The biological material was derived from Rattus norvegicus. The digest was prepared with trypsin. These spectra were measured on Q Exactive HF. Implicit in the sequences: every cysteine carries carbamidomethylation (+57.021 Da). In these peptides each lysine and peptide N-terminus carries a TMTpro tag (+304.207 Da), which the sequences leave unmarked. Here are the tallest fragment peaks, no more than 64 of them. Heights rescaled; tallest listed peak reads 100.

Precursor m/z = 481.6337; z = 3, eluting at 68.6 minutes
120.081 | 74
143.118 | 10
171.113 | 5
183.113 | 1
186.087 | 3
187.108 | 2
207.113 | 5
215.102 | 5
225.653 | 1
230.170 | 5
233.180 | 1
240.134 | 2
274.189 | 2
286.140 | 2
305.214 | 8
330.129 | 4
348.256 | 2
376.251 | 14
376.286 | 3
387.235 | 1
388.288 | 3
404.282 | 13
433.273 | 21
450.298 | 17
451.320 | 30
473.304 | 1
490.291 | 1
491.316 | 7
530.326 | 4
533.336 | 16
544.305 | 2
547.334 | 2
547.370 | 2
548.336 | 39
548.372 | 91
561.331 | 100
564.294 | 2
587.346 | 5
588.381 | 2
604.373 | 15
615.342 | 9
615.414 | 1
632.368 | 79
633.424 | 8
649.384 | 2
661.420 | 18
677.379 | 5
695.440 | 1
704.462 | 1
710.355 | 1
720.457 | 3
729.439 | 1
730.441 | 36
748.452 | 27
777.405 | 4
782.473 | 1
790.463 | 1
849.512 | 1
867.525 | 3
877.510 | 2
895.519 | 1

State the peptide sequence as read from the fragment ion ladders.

The precursor m/z of 481.6337 at charge 3+ translates to a neutral mass of 1441.879 Da.

y series, read from the C-terminus, beginning at water plus a proton (19.018):
y1 451.320: +432.302 = K(+304.21)
y2 548.372: +97.052 = P
y3 695.440: +147.068 = F
y4 782.473: +87.033 = S
The last y ion falls 660.41 short of MH+, which corresponds to residues not identified by this step

Take a proton (1.007) as the start and read the b series from the N-terminus:
b1 404.282: +403.275 = V with the terminal +304.21
b2 491.316: +87.034 = S
b3 548.336: +57.020 = G
b4 661.420: +113.084 = L/I
b5 748.452: +87.032 = S
b6 895.519: +147.067 = F
The whole peptide (MH+ - H2O) lies 529.36 above the last b ion, matching possibly K(+304.21) + P

The matched sequence, VSGISFPK, has a theoretical mass of 1441.879 Da. Telling L from I takes more than these masses.

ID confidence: 99%
Peak identities:
120.081 Imm-F
143.118 internal GI-CO
171.113 internal GI
305.214 cleaved tag
376.286 a1
404.282 b1
451.320 y1
473.304 b2-H2O
491.316 b2
530.326 b3-H2O
548.336 b3
548.372 y2
633.424 a4
661.420 b4
695.440 y3
720.457 a5
730.441 b5-H2O
748.452 b5
782.473 y4
867.525 a6
877.510 b6-H2O
895.519 b6